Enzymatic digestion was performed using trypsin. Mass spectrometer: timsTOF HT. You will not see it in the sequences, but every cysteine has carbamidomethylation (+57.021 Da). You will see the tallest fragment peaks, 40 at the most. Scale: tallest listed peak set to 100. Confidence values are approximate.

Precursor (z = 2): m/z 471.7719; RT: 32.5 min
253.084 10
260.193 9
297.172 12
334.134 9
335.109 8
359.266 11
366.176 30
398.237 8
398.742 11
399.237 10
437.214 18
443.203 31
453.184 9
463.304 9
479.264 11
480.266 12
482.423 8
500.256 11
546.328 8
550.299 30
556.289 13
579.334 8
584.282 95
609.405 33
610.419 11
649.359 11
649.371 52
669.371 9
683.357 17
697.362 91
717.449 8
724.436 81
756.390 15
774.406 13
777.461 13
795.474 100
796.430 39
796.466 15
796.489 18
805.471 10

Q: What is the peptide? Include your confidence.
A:
1. FADHLLVK	99%

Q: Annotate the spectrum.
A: 795.474: y_7, 584.282: b_5, 697.362: b_6, 724.436: y_6, 796.430: b_7, 609.405: y_5, 366.176: internal DHL, 437.214: internal ADHL, 777.461: y_7-H2O, 359.266: y_3, 463.304: internal HLLV, 334.134: b_3, 669.371: a_6, 453.184: b_4-H2O, 398.237: y_7^2

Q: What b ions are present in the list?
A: b3, b5, b6 and b7.